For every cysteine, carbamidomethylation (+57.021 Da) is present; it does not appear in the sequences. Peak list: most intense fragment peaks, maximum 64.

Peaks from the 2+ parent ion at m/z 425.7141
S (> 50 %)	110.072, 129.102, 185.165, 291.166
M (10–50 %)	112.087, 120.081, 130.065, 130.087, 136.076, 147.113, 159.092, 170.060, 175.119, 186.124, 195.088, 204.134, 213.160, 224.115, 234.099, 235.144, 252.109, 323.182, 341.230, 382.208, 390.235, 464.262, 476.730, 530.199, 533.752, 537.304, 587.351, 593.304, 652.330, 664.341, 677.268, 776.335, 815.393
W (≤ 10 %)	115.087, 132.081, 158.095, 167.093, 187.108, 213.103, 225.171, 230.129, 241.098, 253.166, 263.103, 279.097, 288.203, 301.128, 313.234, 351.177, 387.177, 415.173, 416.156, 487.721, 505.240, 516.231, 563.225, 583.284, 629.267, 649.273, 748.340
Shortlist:
1) WAEFAAR - 0.90
Elemental formula: C40H55N11O10; Theoretical neutral mass: 849.4133 Da; From protein: DUF3598 domain-containing protein (LOC100833038, I1HA69)
Peak assignments: imm. R-NH3 = 112.087, imm. F = 120.081, y1-NH3 = 158.095, imm. W = 159.092, y1 = 175.119, a2 = 230.129, y4 = 464.262, b4-H2O = 516.231, y5 = 593.304, y6 = 664.341

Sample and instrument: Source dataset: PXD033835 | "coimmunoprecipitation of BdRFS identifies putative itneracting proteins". Biological source: Brachypodium distachyon. The sample: material: leaf; health: healthy; extract: co-immunoprecipitation eluate, in-gel trypsin digest. The digesting enzyme was trypsin. Which instrument and fragmentation? Q Exactive HF and HCD.